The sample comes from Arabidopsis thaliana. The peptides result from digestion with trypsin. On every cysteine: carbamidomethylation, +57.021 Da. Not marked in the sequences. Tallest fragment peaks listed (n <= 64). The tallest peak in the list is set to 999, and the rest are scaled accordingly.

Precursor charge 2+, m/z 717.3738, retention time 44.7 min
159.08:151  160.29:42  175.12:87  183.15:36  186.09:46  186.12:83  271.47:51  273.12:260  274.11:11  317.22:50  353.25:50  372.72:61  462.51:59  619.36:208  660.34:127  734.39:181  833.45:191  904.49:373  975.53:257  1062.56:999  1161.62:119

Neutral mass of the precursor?
1432.733 Da, where the mass equals 2 times (m/z − 1.00728).

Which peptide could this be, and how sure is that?
1. SANVSAAVDSMLLR - very strong, 99%

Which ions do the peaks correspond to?
175.12 → y1
619.36 → y5
734.39 → y6
833.45 → y7
904.49 → y8
975.53 → y9
1062.56 → y10
1161.62 → y11
159.08 → b2
273.12 → b3
186.09 → internal AN

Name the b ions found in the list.
b2 and b3.

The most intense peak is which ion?
Identity of m/z 1062.56: y10 - the last 10 residues (SAAVDSMLLR), charge 1+.